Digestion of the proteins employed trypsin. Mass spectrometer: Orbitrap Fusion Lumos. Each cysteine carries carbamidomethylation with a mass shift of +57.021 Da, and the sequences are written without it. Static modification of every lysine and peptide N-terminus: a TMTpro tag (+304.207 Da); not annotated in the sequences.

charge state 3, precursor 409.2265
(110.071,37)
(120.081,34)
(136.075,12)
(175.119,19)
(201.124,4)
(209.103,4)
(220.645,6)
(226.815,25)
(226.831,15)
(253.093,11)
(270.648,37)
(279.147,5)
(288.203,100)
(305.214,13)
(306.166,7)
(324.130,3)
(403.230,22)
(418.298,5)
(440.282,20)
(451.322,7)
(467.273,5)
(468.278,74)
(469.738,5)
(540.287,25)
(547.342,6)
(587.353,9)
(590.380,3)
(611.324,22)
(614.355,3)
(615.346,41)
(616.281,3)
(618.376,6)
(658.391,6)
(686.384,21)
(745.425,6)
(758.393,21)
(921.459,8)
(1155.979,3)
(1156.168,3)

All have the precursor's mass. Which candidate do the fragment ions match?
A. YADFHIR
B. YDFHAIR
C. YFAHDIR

Pick C, YFAHDIR.

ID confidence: 99%
Fragment matches:
110.07,imm H
120.08,imm F
136.08,imm Y
175.12,y1
209.10,internal AH
253.09,internal HD
270.65,y4++
288.20,y2
305.21,whole tag
306.17,y5++
324.13,internal AHD
403.23,y3
440.28,a1
468.28,b1
469.74,b5++
540.29,y4
587.35,a2
611.32,y5
615.35,b2
658.39,a3
686.38,b3
758.39,y6